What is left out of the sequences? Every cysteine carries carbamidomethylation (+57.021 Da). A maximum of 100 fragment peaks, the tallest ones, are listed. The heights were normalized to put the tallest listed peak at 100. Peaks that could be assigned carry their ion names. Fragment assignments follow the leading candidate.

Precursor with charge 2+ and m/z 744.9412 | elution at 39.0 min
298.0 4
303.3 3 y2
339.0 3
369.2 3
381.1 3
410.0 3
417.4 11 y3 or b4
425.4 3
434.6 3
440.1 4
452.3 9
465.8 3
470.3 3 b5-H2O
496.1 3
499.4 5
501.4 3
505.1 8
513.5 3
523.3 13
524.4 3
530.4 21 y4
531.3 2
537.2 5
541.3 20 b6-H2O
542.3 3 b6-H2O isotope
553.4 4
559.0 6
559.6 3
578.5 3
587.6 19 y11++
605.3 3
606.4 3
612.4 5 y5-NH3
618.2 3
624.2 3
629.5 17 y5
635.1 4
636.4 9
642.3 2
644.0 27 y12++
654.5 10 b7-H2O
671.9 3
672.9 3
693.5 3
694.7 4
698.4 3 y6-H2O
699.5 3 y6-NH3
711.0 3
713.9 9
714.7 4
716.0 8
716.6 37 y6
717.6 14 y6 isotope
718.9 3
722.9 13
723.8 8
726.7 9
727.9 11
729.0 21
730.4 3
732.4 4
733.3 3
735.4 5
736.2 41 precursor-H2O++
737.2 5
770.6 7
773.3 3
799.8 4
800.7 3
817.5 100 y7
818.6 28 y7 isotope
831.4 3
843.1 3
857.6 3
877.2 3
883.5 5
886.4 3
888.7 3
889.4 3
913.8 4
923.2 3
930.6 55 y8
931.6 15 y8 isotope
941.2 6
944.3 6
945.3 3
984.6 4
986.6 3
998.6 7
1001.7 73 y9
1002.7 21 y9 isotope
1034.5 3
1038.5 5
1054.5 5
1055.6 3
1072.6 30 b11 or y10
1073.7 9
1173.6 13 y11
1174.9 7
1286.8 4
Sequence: TTLTAAITSVLNKR (confidence 99%)
Calculated monoisotopic mass: 1487.8671 Da
Precursor mass error: +0.5 ppm
Backbone bonds with an ion: 9 of 13
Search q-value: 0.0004
Observed mass: 1487.868 Da
Residues whose order the peaks leave open: T4-A5, L11-N12, K13-R14

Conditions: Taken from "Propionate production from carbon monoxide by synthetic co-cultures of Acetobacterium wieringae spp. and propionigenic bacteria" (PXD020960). Species listed for the study: Acetobacterium wieringae and Anaerotignum neopropionicum DSM 3847. The sample: strain: Acetobacterium wieringae strain JM + Anaerotignum neopropionicum DSM 3847; material: cell pellet; treatment: carbon monoxide with 20 mM acetate; medium: basal medium with 1 mM formate, 0.1 g/L yeast extract, 20 mM acetate, CO/N2/CO2 (50:30:20) headspace; time: day 4; extract: SDS lysate, in-gel trypsin digest; fraction: gel slice 2. Proteolysis: trypsin. The fragmentation method was CID, and the measurements were made on LTQ Orbitrap. Fragment m/z values are accurate only to about 0.5.